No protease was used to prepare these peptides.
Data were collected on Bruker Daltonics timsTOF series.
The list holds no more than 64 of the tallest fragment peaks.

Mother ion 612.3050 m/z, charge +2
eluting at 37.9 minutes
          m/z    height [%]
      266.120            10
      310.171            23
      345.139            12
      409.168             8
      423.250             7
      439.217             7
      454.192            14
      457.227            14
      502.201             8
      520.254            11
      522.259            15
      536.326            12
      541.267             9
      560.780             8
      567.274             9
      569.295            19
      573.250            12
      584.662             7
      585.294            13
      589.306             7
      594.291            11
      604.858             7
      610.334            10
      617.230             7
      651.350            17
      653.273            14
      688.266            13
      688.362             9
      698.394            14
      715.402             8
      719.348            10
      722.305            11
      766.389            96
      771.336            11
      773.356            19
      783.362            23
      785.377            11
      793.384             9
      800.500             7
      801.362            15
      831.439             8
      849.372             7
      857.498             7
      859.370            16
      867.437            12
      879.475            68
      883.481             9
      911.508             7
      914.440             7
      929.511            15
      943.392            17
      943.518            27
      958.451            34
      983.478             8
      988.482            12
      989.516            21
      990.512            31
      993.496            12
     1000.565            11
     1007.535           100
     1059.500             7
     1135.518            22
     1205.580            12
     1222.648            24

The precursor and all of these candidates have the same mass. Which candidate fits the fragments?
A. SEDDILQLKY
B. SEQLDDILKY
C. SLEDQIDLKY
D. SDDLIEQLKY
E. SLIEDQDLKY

B

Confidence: 0.99
Peak labels: y8 1007.535; y6 766.389; y7 879.475; y8-NH3 990.512; y2 310.171; b7-H2O 783.362; y8-H2O 989.516; a7 773.356; y5 651.350; b7 801.362; int(LDDI) 457.227; b6 688.266; b5 573.250; y4 536.326; b3 345.139; b8 914.440; y3 423.250